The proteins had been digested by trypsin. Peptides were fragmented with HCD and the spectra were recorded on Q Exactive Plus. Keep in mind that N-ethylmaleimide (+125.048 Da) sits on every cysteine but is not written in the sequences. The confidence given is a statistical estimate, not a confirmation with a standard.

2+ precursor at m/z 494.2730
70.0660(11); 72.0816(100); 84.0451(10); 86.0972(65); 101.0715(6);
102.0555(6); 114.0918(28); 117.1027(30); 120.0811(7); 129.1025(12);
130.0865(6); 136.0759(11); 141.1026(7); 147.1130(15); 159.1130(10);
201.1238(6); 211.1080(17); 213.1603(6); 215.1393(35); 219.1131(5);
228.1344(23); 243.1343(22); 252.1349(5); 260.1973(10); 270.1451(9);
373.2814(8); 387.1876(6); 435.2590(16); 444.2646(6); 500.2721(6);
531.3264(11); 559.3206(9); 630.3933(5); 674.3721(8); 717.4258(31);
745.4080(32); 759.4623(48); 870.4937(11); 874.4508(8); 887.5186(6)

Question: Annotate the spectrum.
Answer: 147.1130: y1; 260.1973: y2; 674.3721: y6; 745.4080: y7; 874.4508: y8; 243.1343: b2; 129.1025: y1-18; 130.0865: y1-17; 215.1393: a2; 72.0816: immonium V; 84.0451: immonium E-18; 86.0972: immonium L/I; 102.0555: immonium E

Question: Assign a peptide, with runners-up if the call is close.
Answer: LEAAVDELK, probability 99%